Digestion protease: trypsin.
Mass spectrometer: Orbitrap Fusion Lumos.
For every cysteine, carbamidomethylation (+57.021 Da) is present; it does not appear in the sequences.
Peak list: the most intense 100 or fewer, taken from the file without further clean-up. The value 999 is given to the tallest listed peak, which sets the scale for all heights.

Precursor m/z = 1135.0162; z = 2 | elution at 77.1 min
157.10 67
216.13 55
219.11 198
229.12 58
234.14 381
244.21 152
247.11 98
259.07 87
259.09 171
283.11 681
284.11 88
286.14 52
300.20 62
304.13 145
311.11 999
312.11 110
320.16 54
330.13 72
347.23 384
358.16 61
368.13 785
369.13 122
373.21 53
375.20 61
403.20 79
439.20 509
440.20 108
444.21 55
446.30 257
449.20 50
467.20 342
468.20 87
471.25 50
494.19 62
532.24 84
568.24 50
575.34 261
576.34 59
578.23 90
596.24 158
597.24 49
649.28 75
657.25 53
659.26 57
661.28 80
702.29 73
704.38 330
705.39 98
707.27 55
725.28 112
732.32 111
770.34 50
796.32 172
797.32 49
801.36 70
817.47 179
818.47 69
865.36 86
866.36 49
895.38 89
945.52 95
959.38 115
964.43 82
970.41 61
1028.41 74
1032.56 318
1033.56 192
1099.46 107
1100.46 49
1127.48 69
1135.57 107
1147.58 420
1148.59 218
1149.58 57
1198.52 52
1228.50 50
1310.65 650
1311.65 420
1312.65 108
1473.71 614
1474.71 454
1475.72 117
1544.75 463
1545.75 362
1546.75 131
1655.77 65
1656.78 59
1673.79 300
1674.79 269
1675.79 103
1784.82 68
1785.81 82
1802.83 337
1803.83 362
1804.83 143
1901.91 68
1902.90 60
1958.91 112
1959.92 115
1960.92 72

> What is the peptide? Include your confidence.
M(+15.99)YGVEEAYYDSQIEEVLSK, probability 99%

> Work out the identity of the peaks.
mz,ion
157.10,int. GV
216.13,y2-H2O+
229.12,int. VE
234.14,y2+
247.11,b2-CH4SO+
259.09,int. EE
283.11,a2+
284.11,a2+ M+1
286.14,int. GVE
304.13,b3-CH4SO+
311.11,b2+
312.11,b2+ M+1
320.16,int. YGV
330.13,int. EEA
347.23,y3+
358.16,int. VEE
368.13,b3+
369.13,b3+ M+1
403.20,b4-CH4SO+
439.20,a4+
440.20,a4+ M+1
444.21,int. DSQI
446.30,y4+
449.20,int. YGVE
467.20,b4+
468.20,b4+ M+1
471.25,int. IEEV
494.19,int. YDSQ
532.24,b5-CH4SO+
568.24,a5+
575.34,y5+
576.34,y5+ M+1
578.23,b5-H2O+
596.24,b5+
597.24,b5+ M+1
661.28,b6-CH4SO+
704.38,y6+
705.39,y6+ M+1
707.27,b6-H2O+
725.28,b6+
732.32,b7-CH4SO+
796.32,b7+
797.32,b7+ M+1
817.47,y7+
818.47,y7+ M+1
895.38,b8-CH4SO+
945.52,y8+
959.38,b8+
1032.56,y9+
1033.56,y9+ M+1
1147.58,y10+
1148.59,y10+ M+1
1149.58,y10+ M+2
1310.65,y11+
1311.65,y11+ M+1
1312.65,y11+ M+2
1473.71,y12+
1474.71,y12+ M+1
1475.72,y12+ M+2
1544.75,y13+
1545.75,y13+ M+1
1546.75,y13+ M+2
1655.77,y14-H2O+
1656.78,y14-H2O+ M+1
1673.79,y14+
1674.79,y14+ M+1
1675.79,y14+ M+2
1784.82,y15-H2O+
1785.81,y15-NH3+
1802.83,y15+
1803.83,y15+ M+1
1804.83,y15+ M+2
1901.91,y16+
1902.90,y16+ M+1
1958.91,y17+
1959.92,y17+ M+1
1960.92,y17+ M+2